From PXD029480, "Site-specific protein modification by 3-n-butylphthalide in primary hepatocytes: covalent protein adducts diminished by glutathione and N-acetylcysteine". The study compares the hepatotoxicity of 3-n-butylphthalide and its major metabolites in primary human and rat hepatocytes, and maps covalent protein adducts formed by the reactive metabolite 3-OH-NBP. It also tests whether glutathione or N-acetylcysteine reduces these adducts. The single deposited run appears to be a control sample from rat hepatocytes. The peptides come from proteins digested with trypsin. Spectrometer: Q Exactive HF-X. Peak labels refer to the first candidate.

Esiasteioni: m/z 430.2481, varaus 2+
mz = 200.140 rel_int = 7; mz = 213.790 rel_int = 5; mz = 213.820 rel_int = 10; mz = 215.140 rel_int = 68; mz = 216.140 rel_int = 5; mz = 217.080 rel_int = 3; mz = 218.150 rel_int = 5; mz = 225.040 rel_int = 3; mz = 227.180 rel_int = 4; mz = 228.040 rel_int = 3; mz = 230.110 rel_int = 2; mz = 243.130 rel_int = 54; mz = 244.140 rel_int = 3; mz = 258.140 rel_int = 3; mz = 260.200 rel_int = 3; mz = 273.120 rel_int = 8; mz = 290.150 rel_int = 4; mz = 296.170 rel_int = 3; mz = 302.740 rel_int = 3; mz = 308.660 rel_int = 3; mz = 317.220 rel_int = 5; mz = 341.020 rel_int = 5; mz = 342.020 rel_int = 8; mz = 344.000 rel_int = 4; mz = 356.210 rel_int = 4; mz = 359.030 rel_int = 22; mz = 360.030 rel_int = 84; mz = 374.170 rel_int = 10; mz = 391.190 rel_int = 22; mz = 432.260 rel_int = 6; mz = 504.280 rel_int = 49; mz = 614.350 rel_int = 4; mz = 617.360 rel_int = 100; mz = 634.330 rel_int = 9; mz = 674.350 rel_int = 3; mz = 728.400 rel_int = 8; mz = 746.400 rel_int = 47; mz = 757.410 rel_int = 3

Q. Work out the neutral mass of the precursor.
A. The neutral mass is 858.482 Da, from (m/z − 1.00728) × 2.

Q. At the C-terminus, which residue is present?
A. Arginine, written R.

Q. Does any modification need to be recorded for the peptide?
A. No.

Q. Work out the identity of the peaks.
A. 617.360 (y5), 215.140 (a2), 243.130 (b2), 504.280 (y4), 746.400 (y6), 391.190 (y3), 374.170 (y3-NH3), 273.120 (y2-NH3), 728.400 (y6-H2O), 290.150 (y2), 217.080 (int(TD))

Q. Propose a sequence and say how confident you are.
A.
  IEIITDR - 99%

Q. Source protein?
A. Heterogeneous nuclear ribonucleoproteins A2/B1 (Hnrnpa2b1, A7VJC2), residues 141 to 147; number of other genes with the same peptide: 1.

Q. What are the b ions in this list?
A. b2.

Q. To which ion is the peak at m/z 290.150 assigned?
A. The peak at m/z 290.150 comes from y2, that is, the last 2 residues (DR), charge 1+.